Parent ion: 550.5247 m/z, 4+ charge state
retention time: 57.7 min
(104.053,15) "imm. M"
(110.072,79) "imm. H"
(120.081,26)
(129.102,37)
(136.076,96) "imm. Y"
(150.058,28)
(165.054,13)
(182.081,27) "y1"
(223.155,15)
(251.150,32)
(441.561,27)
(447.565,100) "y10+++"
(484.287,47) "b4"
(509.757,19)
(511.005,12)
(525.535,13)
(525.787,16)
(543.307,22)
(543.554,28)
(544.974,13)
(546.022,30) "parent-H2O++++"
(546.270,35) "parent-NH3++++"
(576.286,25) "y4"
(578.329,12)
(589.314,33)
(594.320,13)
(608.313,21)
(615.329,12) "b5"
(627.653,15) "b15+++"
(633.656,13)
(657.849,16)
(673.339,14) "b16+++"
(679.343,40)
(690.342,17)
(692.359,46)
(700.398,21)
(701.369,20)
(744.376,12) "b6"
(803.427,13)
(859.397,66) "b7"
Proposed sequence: IRVN(deam)MEDLREQTHTRHY
Chance of being right: 85%
Could also be: none of these 15%
PTMs: deamidation on N4
Formula: C92H147N31O30S
Mass error: +2.1 ppm
Share of listed intensity explained: 50%
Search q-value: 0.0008
Measured neutral mass: 2198.070 Da
Order not shown by the fragments: I1-N4, L8-H13, T14-R15

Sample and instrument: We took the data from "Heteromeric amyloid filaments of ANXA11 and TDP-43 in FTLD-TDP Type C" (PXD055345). This one is from Homo sapiens. Experimental condition: material: prefrontal cortex, sarkosyl-insoluble filament extract; clinical group: FTLD-TDP type C; extract: sarkosyl-insoluble, chymotrypsin digest; fraction: 4. The digest was prepared with chymotrypsin. Instrument: Q Exactive Plus; fragmentation: HCD.